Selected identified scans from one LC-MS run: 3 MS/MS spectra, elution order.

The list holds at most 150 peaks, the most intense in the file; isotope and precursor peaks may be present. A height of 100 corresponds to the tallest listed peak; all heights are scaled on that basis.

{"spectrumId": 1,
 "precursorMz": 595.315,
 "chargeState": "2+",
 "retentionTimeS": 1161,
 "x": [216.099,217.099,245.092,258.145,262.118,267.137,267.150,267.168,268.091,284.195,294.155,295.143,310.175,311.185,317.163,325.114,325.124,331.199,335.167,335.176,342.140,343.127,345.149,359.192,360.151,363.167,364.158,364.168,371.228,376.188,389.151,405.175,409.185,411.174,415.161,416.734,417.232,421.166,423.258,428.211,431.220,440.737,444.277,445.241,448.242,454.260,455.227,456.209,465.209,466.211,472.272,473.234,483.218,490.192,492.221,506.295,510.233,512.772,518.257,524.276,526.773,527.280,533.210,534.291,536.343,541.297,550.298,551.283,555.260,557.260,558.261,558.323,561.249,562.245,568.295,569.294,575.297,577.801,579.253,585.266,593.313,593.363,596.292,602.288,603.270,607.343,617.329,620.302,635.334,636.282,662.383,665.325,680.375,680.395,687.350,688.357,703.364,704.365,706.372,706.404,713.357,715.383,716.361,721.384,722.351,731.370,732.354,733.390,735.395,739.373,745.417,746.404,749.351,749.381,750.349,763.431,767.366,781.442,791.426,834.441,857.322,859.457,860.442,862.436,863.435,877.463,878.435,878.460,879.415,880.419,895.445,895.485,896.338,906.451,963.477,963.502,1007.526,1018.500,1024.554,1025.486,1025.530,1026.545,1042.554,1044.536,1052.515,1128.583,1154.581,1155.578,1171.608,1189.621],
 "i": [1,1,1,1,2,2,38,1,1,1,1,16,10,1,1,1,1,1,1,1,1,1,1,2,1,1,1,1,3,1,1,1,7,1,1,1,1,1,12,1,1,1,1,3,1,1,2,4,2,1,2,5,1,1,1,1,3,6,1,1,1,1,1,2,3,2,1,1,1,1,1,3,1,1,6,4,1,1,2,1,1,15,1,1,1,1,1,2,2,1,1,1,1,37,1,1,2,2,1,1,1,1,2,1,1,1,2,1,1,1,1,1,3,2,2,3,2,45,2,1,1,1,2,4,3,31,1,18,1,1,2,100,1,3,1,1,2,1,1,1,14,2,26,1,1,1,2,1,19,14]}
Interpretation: FFNTSGLLYK (high, 99%)
Elemental formula: C58H84N12O15
Order not fixed by the main ion series: Y9-K10
Fragment matches: 216.10 internal NT, 258.15 internal SGL, 262.12 internal FN, 267.15 a2, 284.20 internal GLL, 295.14 b2, 310.18 y2, 359.19 internal TSGL, 360.15 internal NTSG, 363.17 internal FNT, 371.23 internal SGLL, 409.19 b3, 423.26 y3, 448.24 y8^2+, 492.22 b4-H2O, 510.23 b4, 512.77 y9-H2O^2+, 536.34 y4, 579.25 b5-H2O, 593.36 y5, 662.38 y6-H2O, 680.40 y6, 739.37 a7, 763.43 y7-H2O, 767.37 b7, 781.44 y7, 862.44 b8-H2O, 863.44 b8-H2O isotope, 895.49 y8, 1025.53 y9-NH3, 1042.55 y9, 1189.62 parent

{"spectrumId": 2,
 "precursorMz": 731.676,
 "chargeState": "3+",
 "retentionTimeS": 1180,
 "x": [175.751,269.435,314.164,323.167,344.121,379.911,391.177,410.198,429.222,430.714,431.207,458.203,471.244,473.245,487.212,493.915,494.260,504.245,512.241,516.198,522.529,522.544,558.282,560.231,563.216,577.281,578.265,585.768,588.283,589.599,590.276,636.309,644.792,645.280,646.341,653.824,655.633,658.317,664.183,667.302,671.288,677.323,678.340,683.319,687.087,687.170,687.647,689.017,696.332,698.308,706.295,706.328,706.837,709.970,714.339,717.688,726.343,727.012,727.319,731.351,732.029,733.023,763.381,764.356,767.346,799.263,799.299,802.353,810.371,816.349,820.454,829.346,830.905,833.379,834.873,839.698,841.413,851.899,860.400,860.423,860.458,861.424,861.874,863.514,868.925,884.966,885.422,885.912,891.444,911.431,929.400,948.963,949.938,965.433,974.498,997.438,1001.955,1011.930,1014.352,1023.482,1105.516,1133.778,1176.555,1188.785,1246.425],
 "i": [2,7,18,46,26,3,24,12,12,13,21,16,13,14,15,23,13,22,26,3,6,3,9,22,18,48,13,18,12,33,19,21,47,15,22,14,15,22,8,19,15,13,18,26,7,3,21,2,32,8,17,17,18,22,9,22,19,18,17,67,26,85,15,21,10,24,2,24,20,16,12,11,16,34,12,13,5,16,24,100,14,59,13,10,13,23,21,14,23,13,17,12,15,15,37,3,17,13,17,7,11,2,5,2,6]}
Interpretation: NNDIVDLGSNQYPSVDWTR (fairly high, 90%)
Elemental formula: C94H141N27O34
Order not fixed by the main ion series: N1-D3, V5-D6, L7-G8, S9-Q11, S14-V15, D16-R19
Fragment matches: 344.12 b3, 430.71 y7^2+, 512.24 y8^2+, 577.28 y4, 658.32 y5-H2O, 671.29 b6, 696.33 y12-H2O^2+, 763.38 y6, 767.35 b7-NH3, 810.37 y14-H2O^2+, 841.41 b8, 860.40 y15-NH3^2+, 860.42 y7, 861.42 y7 isotope, 868.93 y15^2+, 1023.48 y8

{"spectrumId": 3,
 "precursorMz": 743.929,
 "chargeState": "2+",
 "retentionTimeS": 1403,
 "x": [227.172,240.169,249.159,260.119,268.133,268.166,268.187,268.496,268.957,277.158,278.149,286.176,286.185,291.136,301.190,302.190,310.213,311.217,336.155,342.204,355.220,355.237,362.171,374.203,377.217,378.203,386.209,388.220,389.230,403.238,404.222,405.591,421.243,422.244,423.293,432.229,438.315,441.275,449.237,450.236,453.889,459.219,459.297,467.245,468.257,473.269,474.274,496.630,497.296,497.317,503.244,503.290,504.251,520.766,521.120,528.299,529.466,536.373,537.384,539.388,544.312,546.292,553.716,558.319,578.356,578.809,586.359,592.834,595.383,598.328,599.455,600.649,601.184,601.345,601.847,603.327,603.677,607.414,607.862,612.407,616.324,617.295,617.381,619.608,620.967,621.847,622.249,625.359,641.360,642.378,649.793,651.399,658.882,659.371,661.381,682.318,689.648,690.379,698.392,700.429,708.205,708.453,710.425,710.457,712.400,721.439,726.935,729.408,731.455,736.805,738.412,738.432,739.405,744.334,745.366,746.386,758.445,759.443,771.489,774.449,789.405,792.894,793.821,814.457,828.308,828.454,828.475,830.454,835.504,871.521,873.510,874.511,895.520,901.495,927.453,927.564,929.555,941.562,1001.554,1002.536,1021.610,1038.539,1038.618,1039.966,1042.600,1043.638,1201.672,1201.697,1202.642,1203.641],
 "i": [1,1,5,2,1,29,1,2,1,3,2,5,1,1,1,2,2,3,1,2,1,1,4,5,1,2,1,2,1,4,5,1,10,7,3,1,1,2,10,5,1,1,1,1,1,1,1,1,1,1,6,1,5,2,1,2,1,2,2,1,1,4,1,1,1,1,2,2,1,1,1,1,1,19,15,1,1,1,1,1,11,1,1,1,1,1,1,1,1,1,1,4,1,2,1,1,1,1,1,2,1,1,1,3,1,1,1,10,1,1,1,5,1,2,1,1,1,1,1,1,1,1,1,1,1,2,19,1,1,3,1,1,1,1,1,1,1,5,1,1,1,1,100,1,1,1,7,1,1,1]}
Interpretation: ATIYPIVLLDSPGK (high, 99%)
Elemental formula: C70H115N15O20
Order not fixed by the main ion series: A1-I3, P12-K14
Fragment matches: 227.17 internal LL, 268.17 b3-H2O, 286.18 b3, 301.19 y3, 310.21 internal PIV, 374.20 internal IYP, 378.20 internal TIY, 388.22 y4, 421.24 a4, 423.29 internal PIVL, 449.24 b4, 450.24 b4 isotope, 503.24 y5, 546.29 b5, 592.83 y11-NH3^2+, 601.35 y11^2+, 601.85 y11^2+ isotope, 616.32 y6, 641.36 b6-H2O, 651.40 internal PIVLLD, 659.37 b6, 729.41 y7, 758.45 b7, 828.48 y8, 871.52 b8, 941.56 y9, 1038.62 y10, 1201.67 y11

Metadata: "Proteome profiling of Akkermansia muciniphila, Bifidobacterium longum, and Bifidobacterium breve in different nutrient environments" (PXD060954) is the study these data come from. The sample comes from Akkermansia muciniphila ATCC BAA-835. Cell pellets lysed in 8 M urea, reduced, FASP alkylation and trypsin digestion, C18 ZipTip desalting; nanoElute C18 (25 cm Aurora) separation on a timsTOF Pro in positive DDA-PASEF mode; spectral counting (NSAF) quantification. The sample: strain: ATCC BAA-835; treatment: monoculture; medium: BHI base medium; material: cell pellet; time: 24 h. For digestion, trypsin was used. The mass spectrometer was timsTOF Pro.